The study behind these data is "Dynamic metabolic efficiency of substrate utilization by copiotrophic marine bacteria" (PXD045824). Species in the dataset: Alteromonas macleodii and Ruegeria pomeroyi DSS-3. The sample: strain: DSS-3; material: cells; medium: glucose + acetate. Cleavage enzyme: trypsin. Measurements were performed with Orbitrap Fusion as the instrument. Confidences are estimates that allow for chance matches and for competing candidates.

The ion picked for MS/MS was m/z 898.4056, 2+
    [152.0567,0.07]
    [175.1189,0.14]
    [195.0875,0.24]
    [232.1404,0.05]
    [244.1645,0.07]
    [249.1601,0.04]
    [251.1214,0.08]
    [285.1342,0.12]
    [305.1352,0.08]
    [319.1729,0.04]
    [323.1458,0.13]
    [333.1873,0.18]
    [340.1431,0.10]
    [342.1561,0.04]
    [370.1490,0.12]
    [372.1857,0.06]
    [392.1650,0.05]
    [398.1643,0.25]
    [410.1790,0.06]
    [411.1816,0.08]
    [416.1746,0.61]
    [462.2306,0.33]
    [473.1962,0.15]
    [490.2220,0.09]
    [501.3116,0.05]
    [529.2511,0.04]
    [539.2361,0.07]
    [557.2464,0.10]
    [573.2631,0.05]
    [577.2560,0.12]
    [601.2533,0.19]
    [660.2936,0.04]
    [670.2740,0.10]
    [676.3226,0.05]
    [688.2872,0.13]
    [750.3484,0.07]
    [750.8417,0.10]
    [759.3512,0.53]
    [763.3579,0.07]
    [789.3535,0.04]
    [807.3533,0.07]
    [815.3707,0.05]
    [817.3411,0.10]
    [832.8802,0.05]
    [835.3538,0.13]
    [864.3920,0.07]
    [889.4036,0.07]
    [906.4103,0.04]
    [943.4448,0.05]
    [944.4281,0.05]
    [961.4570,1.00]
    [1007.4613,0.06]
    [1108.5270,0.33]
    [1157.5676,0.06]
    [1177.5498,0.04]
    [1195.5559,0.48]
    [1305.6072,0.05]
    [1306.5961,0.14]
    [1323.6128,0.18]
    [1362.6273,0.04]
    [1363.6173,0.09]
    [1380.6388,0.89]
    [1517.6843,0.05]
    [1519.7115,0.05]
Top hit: MFHGQSFPTSVDETGR
Probability correct: 99%
Other candidates: none in contention
Formula: C77H114N22O26S | Calculated mass: 1794.7995 Da | Share of listed intensity explained: 84% | Bonds covered: 14 of 15 | Protein match: Transcriptional regulator MraZ (mraZ, Q5LU80) | Order taken from the database: P8-T9
Labelled peaks:
- 175.1189: y1
- 195.0875: internal HG
- 232.1404: y2
- 251.1214: a2
- 285.1342: internal FH
- 323.1458: internal HGQ
- 333.1873: y3
- 342.1561: internal FHG
- 398.1643: b3-H2O
- 410.1790: internal HGQS
- 416.1746: b3
- 462.2306: y4
- 473.1962: b4
- 573.2631: a5
- 577.2560: y5
- 601.2533: b5
- 660.2936: a6
- 670.2740: b6-H2O
- 676.3226: y6
- 688.2872: b6
- 750.3484: y14-H2O++
- 750.8417: y14-NH3++
- 759.3512: y14++
- 763.3579: y7
- 807.3533: a7
- 817.3411: b7-H2O
- 832.8802: y15++
- 835.3538: b7
- 889.4036: p-H2O++
- 943.4448: y9-H2O
- 944.4281: y9-NH3
- 961.4570: y9
- 1108.5270: y10
- 1177.5498: y11-H2O
- 1195.5559: y11
- 1305.6072: y12-H2O
- 1306.5961: y12-NH3
- 1323.6128: y12
- 1362.6273: y13-H2O
- 1363.6173: y13-NH3
- 1380.6388: y13
- 1517.6843: y14